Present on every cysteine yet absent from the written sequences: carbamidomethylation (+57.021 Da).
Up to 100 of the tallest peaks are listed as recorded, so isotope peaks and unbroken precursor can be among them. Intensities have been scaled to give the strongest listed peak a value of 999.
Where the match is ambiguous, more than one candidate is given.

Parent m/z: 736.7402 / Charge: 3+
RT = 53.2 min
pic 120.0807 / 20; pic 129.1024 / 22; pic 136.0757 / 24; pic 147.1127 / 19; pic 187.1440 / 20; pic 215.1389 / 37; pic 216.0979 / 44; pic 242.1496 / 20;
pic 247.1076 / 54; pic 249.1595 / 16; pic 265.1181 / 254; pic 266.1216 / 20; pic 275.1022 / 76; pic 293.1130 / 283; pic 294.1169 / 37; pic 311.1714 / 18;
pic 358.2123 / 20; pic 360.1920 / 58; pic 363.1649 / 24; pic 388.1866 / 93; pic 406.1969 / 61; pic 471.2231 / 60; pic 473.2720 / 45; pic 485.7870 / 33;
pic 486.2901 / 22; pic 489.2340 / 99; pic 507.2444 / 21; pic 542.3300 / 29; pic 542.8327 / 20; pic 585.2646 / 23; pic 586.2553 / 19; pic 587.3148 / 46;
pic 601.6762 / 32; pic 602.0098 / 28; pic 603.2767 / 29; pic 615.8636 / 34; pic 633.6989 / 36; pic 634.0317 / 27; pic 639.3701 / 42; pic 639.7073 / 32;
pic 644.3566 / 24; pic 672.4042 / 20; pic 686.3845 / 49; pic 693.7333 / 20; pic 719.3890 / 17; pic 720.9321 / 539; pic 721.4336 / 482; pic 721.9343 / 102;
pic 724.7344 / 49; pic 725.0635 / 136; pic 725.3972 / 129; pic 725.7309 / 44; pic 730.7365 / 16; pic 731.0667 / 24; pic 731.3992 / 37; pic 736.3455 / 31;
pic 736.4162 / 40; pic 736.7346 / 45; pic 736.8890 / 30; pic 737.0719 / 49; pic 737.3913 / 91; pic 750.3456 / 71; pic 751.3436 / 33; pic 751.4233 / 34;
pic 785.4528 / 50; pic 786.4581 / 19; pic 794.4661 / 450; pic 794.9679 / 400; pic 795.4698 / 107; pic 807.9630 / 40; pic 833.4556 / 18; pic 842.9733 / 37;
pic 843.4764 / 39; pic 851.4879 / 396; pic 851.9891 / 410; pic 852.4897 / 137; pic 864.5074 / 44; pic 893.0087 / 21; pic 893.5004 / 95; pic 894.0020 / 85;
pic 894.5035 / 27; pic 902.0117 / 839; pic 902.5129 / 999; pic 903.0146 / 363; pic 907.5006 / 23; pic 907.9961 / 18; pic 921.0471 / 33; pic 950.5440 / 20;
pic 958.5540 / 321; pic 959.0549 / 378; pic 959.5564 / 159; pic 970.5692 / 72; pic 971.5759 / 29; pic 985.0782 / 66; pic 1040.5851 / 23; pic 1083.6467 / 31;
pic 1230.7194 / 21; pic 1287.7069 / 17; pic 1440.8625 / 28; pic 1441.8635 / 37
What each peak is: 147.1127: y1 +K, 473.2720: y4 +PTQ, 587.3148: y5 +N, 686.3845: y6 +V, 785.4528: y7 +V, 970.5692: y9 +GK, 485.7870: y9^2+, 1083.6467: y10 +I, 542.3300: y10^2+, 1230.7194: y11 +F, 615.8636: y11^2+, 672.4042: y12^2+ +L, 1440.8625: y13 +P, 720.9321: y13^2+, 794.4661: y14^2+ +F, 851.4879: y15^2+ +N, 902.0117: y16^2+ +T, 601.6762: y16^3+, 958.5540: y17^2+ +I, 639.3701: y17^3+, 293.1130: b2 +EY, 406.1969: b3 +I, 507.2444: b4 +T, 129.1024: y1-H2O, 358.2123: y3-H2O, 842.9733: y15-NH3^2+, 893.0087: y16-H2O^2+, 893.5004: y16-NH3^2+, 275.1022: b2-H2O, 388.1866: b3-H2O, 489.2340: b4-H2O, 603.2767: b5-H2O, 750.3456: b6-H2O, 265.1181: a2, 730.7365: p-H2O^3+, 731.0667: p-NH3^3+, 736.7346: p^3+, 187.1440: int. IT-CO, 215.1389: int. IT, 216.0979: int. TN, 311.1714: int. VNP, 363.1649: int. TNF, 120.0807: immonium F, 136.0757: immonium Y, 266.1216: a2 isotope, 294.1169: b2 isotope, 486.2901: y9^2+ isotope, 542.8327: y10^2+ isotope, 602.0098: y16^3+ isotope, 639.7073: y17^3+ isotope, 721.4336: y13^2+ isotope, 721.9343: y13^2+ 2nd isotope, 731.3992: p-NH3^3+ isotope, 737.0719: p^3+ isotope, 751.3436: b6-H2O isotope, 786.4581: y7 isotope, 794.9679: y14^2+ isotope, 795.4698: y14^2+ 2nd isotope, 843.4764: y15-NH3^2+ isotope, 851.9891: y15^2+ isotope, 852.4897: y15^2+ 2nd isotope, 894.0020: y16-NH3^2+ isotope, 894.5035: y16-NH3^2+ 2nd isotope, 902.5129: y16^2+ isotope, 903.0146: y16^2+ 2nd isotope, 959.0549: y17^2+ isotope, 959.5564: y17^2+ 2nd isotope, 971.5759: y9 isotope, 1441.8635: y13 isotope
Proposed sequence: EYITNFPLFIGKVVNPTQK
Confidence: 0.99
Modified residues: none | Elemental formula: C105H162N24O28 | Monoisotopic mass: 2207.1990 Da | Precursor neutral mass: 2207.199 Da | Residues the ladder does not order: E1-Y2, G11-K12, P16-Q18

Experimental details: Experimental condition: run type: standard. The fragments were produced by HCD. The peptides are synthetic standards.